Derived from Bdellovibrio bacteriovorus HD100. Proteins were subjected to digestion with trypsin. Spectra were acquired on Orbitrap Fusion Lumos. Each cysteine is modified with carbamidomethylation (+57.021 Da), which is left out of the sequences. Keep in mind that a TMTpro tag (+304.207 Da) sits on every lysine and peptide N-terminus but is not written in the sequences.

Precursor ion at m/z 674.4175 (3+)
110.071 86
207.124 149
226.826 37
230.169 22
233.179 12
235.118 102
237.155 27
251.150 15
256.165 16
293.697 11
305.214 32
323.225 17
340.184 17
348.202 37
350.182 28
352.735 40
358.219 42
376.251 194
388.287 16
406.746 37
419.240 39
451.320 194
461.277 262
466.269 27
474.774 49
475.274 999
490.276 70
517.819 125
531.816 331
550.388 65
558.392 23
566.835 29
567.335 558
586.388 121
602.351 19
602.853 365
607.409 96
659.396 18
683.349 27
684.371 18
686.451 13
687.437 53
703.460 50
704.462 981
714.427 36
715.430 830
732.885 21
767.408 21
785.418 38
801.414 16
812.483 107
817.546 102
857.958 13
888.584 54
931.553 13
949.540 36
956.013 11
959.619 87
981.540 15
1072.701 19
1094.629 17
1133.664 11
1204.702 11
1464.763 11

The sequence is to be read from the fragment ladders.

The precursor, m/z 674.4175 with charge state 3+, has neutral mass 2020.231 Da.

Reading the y ions from the C-terminus, with water plus a proton (19.018) as the start:
y1 451.320: +432.302 = K(+304.21)
y2 550.388: +99.068 = V
y3 607.409: +57.021 = G
y4 704.462: +97.053 = P
y5 817.546: +113.084 = L/I
y6 888.584: +71.038 = A
y7 959.619: +71.035 = A
y8 1072.701: +113.082 = L/I
How far from the last y ion to MH+? 948.54 = a gap of unknown composition

From a start of one proton (1.007), the b ions read from the N-terminal end:
b1 376.251: +375.244 = A with the terminal +304.21
b3 586.388: +210.137 = perhaps L/I + P (order unknown)
b4 715.430: +129.042 = E
b5 812.483: +97.053 = P
b6 949.540: +137.057 = H
b8 1133.664: +184.124 = perhaps A + L/I (order unknown)
b9 1204.702: +71.038 = A

The steps fix A[gap 210.137]EPHLAALPGVK, where a mass stands for residues that they leave open. L = Leu or Ile.

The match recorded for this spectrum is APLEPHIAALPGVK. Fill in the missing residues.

Gap 210.137 -> PL (210.137)
Total: 2020.233 Da calculated, 2020.231 Da from the precursor.

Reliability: 0.99
Peak assignments: 110.071 (imm. H); 207.124 (internal PH-CO); 235.118 (internal PH); 251.150 (internal HI); 256.165 (internal IAA); 305.214 (intact tag); 340.184 (internal PLE); 348.202 (internal PHI); 352.735 (y4(2+)); 376.251 (b1); 419.240 (internal PHIA); 451.320 (y1); 466.269 (b6-H2O(2+)); 475.274 (b6(2+)); 490.276 (internal PHIAA); 531.816 (b7(2+)); 550.388 (y2); 558.392 (a3); 567.335 (b8(2+)); 586.388 (b3); 602.853 (b9(2+)); 607.409 (y3); 659.396 (b10(2+)); 686.451 (y4-H2O); 687.437 (y4-NH3); 704.462 (y4); 715.430 (b4); 812.483 (b5); 817.546 (y5); 888.584 (y6); 949.540 (b6); 959.619 (y7); 1072.701 (y8); 1133.664 (b8); 1204.702 (b9)